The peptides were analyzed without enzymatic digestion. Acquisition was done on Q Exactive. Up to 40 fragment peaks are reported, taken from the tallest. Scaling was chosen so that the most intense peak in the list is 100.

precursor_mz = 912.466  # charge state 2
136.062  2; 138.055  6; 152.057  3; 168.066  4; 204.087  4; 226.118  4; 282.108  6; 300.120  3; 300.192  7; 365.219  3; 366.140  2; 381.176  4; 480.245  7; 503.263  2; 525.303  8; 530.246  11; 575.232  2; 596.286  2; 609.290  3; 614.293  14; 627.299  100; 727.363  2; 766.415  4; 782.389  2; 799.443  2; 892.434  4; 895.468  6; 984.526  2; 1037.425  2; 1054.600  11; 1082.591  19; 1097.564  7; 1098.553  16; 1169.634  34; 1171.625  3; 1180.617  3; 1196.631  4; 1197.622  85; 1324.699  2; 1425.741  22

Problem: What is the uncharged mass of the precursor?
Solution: A neutral mass of 1822.917 Da follows from (m/z − 1.00728) × 2.

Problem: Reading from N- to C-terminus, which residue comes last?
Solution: It is glutamate (E).

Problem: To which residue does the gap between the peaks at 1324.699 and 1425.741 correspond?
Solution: The gap comes to 101.042. The residue that fits is threonine (T), residue mass 101.048.

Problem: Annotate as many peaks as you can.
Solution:
- y5, 530.246
- y6, 627.299
- y10, 1097.564
- y11, 1196.631
- y12, 1324.699
- y13, 1425.741
- b3, 300.120
- b7, 727.363
- b9, 984.526
- b10, 1098.553
- b11, 1197.622
- y6-H2O, 609.290
- b3-H2O, 282.108
- b4-H2O, 381.176
- b11-NH3, 1180.617
- a11, 1169.634
- internal PPGL, 365.219
- internal PPGLD, 480.245

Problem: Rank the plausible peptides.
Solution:
- DPSVTQVTRNVPPGLDE - 99%

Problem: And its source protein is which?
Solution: Secretory carrier-associated membrane protein 1 (SCAMP1, O15126), residues 20 to 36.

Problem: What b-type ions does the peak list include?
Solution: b3, b7, b9, b10 and b11.